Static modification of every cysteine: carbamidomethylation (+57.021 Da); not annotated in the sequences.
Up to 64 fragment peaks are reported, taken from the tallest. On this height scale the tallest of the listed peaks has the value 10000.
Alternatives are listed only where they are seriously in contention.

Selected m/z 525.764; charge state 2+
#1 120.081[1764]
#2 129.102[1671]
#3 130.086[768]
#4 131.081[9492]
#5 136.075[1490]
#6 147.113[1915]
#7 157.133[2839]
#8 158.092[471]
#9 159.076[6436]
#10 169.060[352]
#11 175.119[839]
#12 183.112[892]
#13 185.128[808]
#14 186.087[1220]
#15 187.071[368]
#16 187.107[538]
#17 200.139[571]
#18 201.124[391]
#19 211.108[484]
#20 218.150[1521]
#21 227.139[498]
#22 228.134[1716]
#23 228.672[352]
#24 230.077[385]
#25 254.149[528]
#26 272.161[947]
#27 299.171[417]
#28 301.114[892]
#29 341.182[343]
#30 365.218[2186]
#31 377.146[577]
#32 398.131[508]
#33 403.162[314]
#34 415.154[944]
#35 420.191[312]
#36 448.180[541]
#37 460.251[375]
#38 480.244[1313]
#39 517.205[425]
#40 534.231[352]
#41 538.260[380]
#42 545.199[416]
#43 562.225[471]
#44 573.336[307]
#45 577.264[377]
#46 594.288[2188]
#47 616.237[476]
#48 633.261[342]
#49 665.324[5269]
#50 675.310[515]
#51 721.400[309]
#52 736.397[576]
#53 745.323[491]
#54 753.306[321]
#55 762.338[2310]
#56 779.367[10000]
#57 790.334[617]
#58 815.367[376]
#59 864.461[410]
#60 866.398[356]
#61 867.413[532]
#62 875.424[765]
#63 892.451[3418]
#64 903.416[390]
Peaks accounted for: {"120.08": "F immonium", "129.10": "y_1-H2O", "130.09": "y_1-NH3", "131.08": "a_2", "147.11": "y_1", "157.13": "internal AL-CO", "158.09": "internal NA-CO", "159.08": "b_2", "185.13": "internal AL", "186.09": "internal NA", "200.14": "y_2-H2O", "201.12": "y_2-NH3", "218.15": "y_2", "228.13": "internal LN", "230.08": "internal ND", "254.15": "b_3-H2O", "272.16": "b_3", "299.17": "internal ALN", "301.11": "internal AND", "365.22": "y_3", "377.15": "internal NDF", "415.15": "internal NAND", "448.18": "internal ANDF", "480.24": "y_4", "577.26": "y_5-NH3", "594.29": "y_5", "665.32": "y_6", "762.34": "y_7-NH3", "779.37": "y_7", "815.37": "b_8-H2O", "875.42": "y_8-NH3", "892.45": "y_8"}
Putative peptide: SALNANDFAK, 99%
Monoisotopic mass: 1049.5142 Da
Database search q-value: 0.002
Observed mass: 1049.513 Da
Residues whose order the peaks leave open: S1-A2

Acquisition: Proteins were digested with trypsin. These are HCD spectra acquired on Q Exactive HF.